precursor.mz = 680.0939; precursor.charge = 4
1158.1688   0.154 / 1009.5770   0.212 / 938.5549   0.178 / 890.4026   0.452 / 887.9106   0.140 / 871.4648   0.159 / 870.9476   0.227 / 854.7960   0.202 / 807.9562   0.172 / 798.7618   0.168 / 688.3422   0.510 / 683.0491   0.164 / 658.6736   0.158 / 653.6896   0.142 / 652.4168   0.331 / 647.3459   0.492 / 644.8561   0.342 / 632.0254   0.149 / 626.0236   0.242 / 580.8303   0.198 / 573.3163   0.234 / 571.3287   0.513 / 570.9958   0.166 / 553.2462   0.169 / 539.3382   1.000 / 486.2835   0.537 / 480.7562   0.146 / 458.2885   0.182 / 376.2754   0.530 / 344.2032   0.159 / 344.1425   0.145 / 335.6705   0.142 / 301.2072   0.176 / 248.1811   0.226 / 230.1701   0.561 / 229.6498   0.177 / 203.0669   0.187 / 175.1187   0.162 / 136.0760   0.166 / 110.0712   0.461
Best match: (tmt)-AGQSDSDSGAELSHHAGTQIYK(tmt)
Estimated confidence: 0.90
PTMs: a TMT 6/10/11-plex tag on the N-terminus and a TMT 6/10/11-plex tag on K22
Formula: C109[13C]8H183N31[15N]2O41
Explained intensity: 53%
Protein's organism: Gallus gallus
Neutral mass: 2716.346 Da
Order not shown by the fragments: G2-Q3, S6-D7, S8-H15, G17-Q19
Fragment ions:
1158.1688   0.154 <?> / 1009.5770   0.212 <y7> / 938.5549   0.178 <y6> / 890.4026   0.452 <b7> / 887.9106   0.140 <?> / 871.4648   0.159 <?> / 870.9476   0.227 <?> / 854.7960   0.202 <?> / 807.9562   0.172 <?> / 798.7618   0.168 <?> / 688.3422   0.510 <b5> / 683.0491   0.164 <?> / 658.6736   0.158 <?> / 653.6896   0.142 <?> / 652.4168   0.331 <y3> / 647.3459   0.492 <?> / 644.8561   0.342 <?> / 632.0254   0.149 <?> / 626.0236   0.242 <?> / 580.8303   0.198 <?> / 573.3163   0.234 <b4> / 571.3287   0.513 <?> / 570.9958   0.166 <?> / 553.2462   0.169 <?> / 539.3382   1.000 <y2> / 486.2835   0.537 <b3> / 480.7562   0.146 <?> / 458.2885   0.182 <a3> / 376.2754   0.530 <y1> / 344.2032   0.159 <?> / 344.1425   0.145 <?> / 335.6705   0.142 <?> / 301.2072   0.176 <b1> / 248.1811   0.226 <?> / 230.1701   0.561 <intact tag> / 229.6498   0.177 <?> / 203.0669   0.187 <internal SD> / 175.1187   0.162 <?> / 136.0760   0.166 <Y immonium> / 110.0712   0.461 <H immonium>

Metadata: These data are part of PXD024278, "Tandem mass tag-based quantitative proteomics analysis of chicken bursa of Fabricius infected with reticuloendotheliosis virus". organism=Gallus gallus. The sample: strain: specific-pathogen-free chicken; material: bursa of Fabricius; fraction: 5. Proteins were subjected to digestion with trypsin. Spectra from Q Exactive Plus, fragmentation method HCD.